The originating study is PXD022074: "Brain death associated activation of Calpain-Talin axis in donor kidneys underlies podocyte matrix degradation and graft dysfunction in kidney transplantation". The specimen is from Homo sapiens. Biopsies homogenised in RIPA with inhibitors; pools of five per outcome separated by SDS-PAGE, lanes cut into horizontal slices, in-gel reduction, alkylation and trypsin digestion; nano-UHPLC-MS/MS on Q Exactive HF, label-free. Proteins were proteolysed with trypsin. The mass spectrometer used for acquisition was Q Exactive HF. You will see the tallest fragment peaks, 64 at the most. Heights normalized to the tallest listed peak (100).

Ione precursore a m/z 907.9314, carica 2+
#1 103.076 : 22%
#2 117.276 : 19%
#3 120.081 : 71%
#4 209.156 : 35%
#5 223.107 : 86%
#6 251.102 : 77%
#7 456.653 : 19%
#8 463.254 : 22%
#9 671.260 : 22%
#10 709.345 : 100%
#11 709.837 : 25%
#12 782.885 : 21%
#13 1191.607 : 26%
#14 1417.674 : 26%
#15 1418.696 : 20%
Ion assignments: y(13)++ (709.35); a(2) (223.11); b(2) (251.10); immonium F (120.08); y(11) (1191.61); y(13) (1417.67); int PESQND (671.26); y(4) (463.25); y(14)++ (782.89)
ID: SYFPESQNDVGKQSTK
ID confidence: fairly confident, 90%
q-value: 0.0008 | Observed mass: 1813.848 Da | Order not shown by the fragments: S1-Y2, P4-E5, S6-K12, Q13-K16